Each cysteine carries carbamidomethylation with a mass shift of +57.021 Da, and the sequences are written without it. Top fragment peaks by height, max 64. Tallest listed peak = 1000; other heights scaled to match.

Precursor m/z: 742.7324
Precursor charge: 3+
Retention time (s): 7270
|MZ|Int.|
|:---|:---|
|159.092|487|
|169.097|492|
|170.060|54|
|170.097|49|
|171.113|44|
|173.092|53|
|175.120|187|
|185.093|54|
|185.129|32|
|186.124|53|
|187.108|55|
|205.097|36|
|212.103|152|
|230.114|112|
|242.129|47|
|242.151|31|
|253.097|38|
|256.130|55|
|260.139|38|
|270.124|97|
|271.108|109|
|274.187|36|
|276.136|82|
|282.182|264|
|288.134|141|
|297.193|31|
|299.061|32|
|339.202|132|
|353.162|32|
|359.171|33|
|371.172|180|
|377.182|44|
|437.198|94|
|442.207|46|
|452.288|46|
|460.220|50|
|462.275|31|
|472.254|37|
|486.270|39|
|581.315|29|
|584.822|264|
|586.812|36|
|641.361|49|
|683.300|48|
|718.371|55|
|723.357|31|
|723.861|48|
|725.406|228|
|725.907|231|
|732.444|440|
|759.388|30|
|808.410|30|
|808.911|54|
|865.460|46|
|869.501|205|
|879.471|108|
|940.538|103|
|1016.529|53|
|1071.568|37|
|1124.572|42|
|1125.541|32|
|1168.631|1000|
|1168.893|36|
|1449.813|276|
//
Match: WTTAFGLPALPMAHPAYLLR
ID confidence: firm, 99%
Modified residues: none
Molecular formula: C107H160N26O24S
Theoretical neutral mass: 2225.1820 Da
Precursor error: -3.0 ppm
Matched intensity: 75%
Bonds covered: 9 of 19
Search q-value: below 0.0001
Protein: Type-4 uracil-DNA glycosylase (Pden_0438, A1AZ58)
Protein positions: 231-250
Organism: Paracoccus denitrificans
Fragment annotation: 175.120 is y(1), 732.444 is y(6), 869.501 is y(7), 940.538 is y(8), 1168.631 is y(10), 584.822 is y(10)++, 641.361 is y(11)++, 1449.813 is y(13), 725.406 is y(13)++, 288.134 is b(2), 460.220 is b(4), 270.124 is b(2)-H2O, 371.172 is b(3)-H2O, 442.207 is b(4)-H2O, 759.388 is b(7)-H2O, 260.139 is a(2), 169.097 is internal PA, 171.113 is internal GL, 173.092 is internal TA, 185.129 is internal AL, 205.097 is internal FG, 276.136 is internal AFG, 282.182 is internal LPA, 339.202 is internal GLPA, 377.182 is internal TAFG, 437.198 is internal PMAH, 581.315 is internal PALPMA, 159.092 is immonium W, 725.907 is y(13)++ M+1

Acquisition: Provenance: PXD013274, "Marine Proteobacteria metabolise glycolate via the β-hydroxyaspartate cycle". The sample under study is from Paracoccus denitrificans PD1222. Recorded for this sample: strain: PD1222; material: cells; time: mid-exponential phase; extract: SDS lysate, tryptic peptides (SP3). Protein cleavage by trypsin. Instrument of acquisition: Q Exactive.